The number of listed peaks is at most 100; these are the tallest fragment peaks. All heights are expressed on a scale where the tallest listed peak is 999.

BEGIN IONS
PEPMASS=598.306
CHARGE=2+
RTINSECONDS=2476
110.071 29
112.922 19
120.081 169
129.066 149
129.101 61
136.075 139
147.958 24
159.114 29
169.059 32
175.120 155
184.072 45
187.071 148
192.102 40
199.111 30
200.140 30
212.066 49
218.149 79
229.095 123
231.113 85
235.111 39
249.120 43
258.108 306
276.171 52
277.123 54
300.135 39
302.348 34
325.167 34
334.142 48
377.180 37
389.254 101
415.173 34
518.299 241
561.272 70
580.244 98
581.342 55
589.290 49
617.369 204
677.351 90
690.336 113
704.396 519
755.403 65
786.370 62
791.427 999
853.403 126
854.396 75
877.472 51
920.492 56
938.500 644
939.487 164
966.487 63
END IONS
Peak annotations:
ion	m/z
y1+ +R	175.120
y2+ +T	276.171
y3+ +L	389.254
y4+ +E	518.299
y5+ +V	617.369
y6+ +S	704.396
y7+ +S	791.427
y8+ +F	938.500
b2+ +AG	129.066
b3+ +E	258.108
y8-H2O+	920.492
p-H2O++	589.290
internal-GE	187.071
internal-FS	235.111
internal-GEF	334.142
immonium F	120.081
Proposed peptide: AGEFSSVELTR
Confidence: 99%
Modified residues: none
Formula: C51H82N14O19
Cleavages seen: 9 of 10
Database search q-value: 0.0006
Precursor neutral mass: 1194.597 Da
Order taken from the database: A1-G2

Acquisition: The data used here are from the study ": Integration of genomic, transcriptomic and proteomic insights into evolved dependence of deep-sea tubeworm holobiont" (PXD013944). Conditions of this sample: organism: Paraescarpia echinospica with endosymbiont; material: trophosome; setting: deep-sea cold seep. Proteins were cut into peptides with trypsin. Instrument of acquisition: LTQ Orbitrap.